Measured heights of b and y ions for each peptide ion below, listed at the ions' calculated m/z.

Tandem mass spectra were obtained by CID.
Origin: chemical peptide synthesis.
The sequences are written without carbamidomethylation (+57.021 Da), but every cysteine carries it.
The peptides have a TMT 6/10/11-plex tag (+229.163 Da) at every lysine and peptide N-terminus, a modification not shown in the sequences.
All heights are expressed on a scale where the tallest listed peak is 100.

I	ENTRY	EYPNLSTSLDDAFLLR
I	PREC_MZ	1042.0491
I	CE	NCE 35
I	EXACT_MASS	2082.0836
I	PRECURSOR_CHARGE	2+
[359.213]=29 (b1)
[401.287]=3 (y3)
[522.276]=50 (b2)
[548.355]=4 (y4)
[619.329]=100 (b3)
[733.372]=19 (b4)
[734.420]=74 (y6)
[781.415]=1 (y14^2)
[846.456]=30 (b5)
[849.446]=7 (y7)
[862.946]=7 (y15^2)
[933.488]=15 (b6)
[962.531]=6 (y8)
[1049.563]=8 (y9)
[1121.568]=5 (b8)
[1150.610]=16 (y10)
[1234.652]=5 (b9)
[1237.642]=31 (y11)
[1349.679]=42 (b10)
[1350.726]=33 (y12)
[1464.706]=56 (b11)
[1535.743]=5 (b12)
[1561.822]=72 (y14)
[1682.811]=5 (b13)
[1724.885]=17 (y15)
[1795.895]=3 (b14)
[1908.979]=6 (b15)
END

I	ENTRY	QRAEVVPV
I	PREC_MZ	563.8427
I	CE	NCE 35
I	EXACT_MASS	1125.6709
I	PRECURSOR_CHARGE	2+
[215.139]=41 (y2)
[314.207]=3 (y3)
[358.229]=18 (b1)
[385.232]=2 (y7^2)
[407.243]=22 (b5^2)
[456.777]=100 (b6^2)
[505.303]=53 (b7^2)
[514.330]=45 (b2)
[542.318]=33 (y5)
[585.367]=1 (b3)
[714.410]=4 (b4)
[769.457]=2 (y7)
[813.478]=17 (b5)
[912.546]=96 (b6)
END

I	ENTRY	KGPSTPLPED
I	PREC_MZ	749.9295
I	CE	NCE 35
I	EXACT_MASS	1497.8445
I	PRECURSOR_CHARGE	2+
[263.087]=1 (y2)
[360.140]=36 (y3)
[465.295]=20 (b5^2)
[473.224]=1 (y4)
[513.821]=3 (b6^2)
[570.277]=100 (y5)
[587.428]=11 (b1)
[618.889]=6 (b8^2)
[644.450]=5 (b2)
[671.325]=3 (y6)
[683.411]=38 (b9^2)
[828.534]=4 (b4)
[855.409]=2 (y8)
[912.431]=7 (y9)
[929.582]=32 (b5)
[1139.719]=54 (b7)
END

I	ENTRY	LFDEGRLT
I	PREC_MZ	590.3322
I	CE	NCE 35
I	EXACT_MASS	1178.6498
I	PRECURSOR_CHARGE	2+
[233.150]=1 (y2)
[343.254]=14 (b1)
[446.272]=30 (y4)
[474.261]=52 (b6^2)
[490.323]=7 (b2)
[530.803]=13 (b7^2)
[575.315]=78 (y5)
[605.350]=100 (b3)
[690.342]=4 (y6)
[734.392]=31 (b4)
[791.414]=4 (b5)
[837.410]=15 (y7)
END